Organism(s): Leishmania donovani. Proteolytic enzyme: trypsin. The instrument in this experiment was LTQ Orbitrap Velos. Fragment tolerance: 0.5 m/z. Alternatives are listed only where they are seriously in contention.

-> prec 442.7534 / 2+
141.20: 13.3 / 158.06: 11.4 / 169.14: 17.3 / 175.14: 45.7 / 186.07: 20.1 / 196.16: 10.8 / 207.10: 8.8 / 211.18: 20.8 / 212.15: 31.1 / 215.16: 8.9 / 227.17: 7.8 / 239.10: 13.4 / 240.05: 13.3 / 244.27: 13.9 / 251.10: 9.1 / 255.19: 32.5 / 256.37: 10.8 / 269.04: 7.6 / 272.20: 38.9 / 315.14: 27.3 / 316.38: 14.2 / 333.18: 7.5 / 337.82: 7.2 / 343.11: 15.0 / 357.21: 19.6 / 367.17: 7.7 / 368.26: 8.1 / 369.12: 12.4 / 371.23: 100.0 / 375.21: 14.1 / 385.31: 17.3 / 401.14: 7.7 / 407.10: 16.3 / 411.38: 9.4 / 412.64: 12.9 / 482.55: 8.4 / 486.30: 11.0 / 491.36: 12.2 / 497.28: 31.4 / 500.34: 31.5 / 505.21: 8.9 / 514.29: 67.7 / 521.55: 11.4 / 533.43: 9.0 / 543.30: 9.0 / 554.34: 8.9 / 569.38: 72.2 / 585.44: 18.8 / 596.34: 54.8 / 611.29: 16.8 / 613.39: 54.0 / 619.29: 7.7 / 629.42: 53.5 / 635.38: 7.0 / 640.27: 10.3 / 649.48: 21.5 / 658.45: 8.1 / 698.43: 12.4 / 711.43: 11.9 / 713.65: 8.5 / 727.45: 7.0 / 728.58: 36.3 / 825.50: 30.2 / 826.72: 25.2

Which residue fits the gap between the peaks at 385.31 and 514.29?
Between the peaks lies a gap of 128.98, matching glutamate (E), for which the residue mass is 129.04.

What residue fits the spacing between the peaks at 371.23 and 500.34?
That is a gap of 129.11, so it matches glutamate (E) (residue mass 129.04).

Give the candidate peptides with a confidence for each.
- RVEEVPR: 0.99

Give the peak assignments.
371.23 y3 | 514.29 b4 | 596.34 b5-NH3 | 613.39 b5 | 629.42 y5 | 175.14 y1 | 272.20 y2 | 728.58 y6 | 255.19 y2-NH3 | 500.34 y4 | 497.28 b4-NH3 | 357.21 a3 | 385.31 b3 | 239.10 b2-NH3 | 711.43 y6-NH3 | 486.30 a4 | 368.26 b3-NH3 | 367.17 b3-H2O

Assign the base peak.
The signal at m/z 371.23 corresponds to y3, namely the last 3 residues (VPR), charge 1+.

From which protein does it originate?
Glutamate--cysteine ligase (CGC20_38955, Q67BG3), residues 385 to 391 (shared; other genes: 1).